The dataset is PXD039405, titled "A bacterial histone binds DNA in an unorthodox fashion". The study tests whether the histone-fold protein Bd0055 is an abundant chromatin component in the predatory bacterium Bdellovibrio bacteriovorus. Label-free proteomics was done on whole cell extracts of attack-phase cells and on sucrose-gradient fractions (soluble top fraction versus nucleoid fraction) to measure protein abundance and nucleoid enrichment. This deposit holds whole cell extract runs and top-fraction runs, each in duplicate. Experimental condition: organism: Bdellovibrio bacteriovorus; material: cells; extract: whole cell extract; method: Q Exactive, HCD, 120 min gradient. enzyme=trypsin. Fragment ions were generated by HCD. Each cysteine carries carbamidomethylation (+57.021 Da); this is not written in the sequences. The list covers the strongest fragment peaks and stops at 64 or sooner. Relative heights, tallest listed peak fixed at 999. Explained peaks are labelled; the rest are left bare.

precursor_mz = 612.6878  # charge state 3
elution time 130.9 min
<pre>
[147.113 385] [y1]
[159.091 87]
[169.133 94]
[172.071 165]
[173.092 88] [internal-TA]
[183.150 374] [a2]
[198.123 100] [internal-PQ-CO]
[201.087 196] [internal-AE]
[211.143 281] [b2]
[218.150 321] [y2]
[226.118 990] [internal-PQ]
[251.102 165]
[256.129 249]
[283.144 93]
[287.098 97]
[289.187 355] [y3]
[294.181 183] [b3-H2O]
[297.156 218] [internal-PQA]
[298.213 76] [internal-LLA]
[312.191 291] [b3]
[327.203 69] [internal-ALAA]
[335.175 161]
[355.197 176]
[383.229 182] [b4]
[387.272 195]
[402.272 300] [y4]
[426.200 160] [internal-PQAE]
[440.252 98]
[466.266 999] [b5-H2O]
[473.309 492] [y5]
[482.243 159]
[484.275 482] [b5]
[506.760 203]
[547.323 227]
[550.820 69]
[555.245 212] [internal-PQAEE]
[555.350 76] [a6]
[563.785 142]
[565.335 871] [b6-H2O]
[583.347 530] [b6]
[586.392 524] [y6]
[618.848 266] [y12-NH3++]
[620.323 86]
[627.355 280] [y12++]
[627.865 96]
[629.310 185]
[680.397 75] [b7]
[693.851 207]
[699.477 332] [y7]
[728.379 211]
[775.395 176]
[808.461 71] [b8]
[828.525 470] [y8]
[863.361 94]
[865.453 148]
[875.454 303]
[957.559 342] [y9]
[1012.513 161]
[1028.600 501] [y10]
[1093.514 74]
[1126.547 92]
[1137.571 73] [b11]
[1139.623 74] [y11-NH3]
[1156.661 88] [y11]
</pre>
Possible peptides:
- PITATVPQAEELLALAAK (firm, 99%)
Elemental formula: C83H142N20O26; Intensity explained: 73%; Cleavages seen: 16 of 17; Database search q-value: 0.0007; From protein: Oxidoreductase family protein (Bd1496, Q6MMX6); Neutral mass: 1835.042 Da; Residues whose order the peaks leave open: P1-I2